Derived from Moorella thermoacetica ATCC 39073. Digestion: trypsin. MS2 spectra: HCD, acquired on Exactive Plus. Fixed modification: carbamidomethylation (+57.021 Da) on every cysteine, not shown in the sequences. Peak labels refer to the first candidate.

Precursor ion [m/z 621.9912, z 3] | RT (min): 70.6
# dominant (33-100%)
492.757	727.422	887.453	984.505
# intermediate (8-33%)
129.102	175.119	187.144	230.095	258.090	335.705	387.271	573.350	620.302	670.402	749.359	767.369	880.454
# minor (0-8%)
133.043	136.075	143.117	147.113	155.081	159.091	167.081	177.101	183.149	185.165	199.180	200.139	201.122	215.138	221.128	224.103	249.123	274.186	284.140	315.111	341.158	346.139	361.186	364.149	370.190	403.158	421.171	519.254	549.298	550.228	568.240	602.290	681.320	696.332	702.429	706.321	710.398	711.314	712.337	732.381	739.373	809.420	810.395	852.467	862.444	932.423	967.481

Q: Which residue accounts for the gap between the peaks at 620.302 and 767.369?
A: Gap 147.067: phenylalanine (F), residue mass 147.068.

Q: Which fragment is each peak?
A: imm C(cam) at 133.04; int(GP) at 155.08; imm W at 159.09; y1 at 175.12; b2 at 200.14; int(TF-CO) at 221.13; int(PC-CO) at 230.10; int(TF) at 249.12; int(PC) at 258.09; y2 at 274.19; int(PW) at 284.14; int(PCG) at 315.11; y5²⁺ at 335.71; int(GPW) at 341.16; int(FDT-H2O) at 346.14; int(FDT) at 364.15; y3 at 387.27; int(GFDT) at 421.17; y8²⁺ at 492.76; b5 at 519.25; y9²⁺ at 549.30; y4 at 573.35; b6-H2O at 602.29; b6 at 620.30; y5 at 670.40; y6-NH3 at 710.40; y6 at 727.42; a7 at 739.37; b7-H2O at 749.36; b7 at 767.37; b8-H2O at 862.44; b8 at 880.45; y7 at 887.45; y8-NH3 at 967.48; y8 at 984.51

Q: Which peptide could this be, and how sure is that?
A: AKGFDTFLPCGPWIVR
Reliability: 99%
Other candidates: none

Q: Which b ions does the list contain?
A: b2, b5, b6, b7 and b8.

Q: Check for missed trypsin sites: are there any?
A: 1 skipped, after K2.

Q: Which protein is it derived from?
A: 5-carboxymethyl-2-hydroxymuconate delta-isomerase (Moth_1492, Q2RID8), residues 158 to 173 (other genes whose proteins hold it: 2).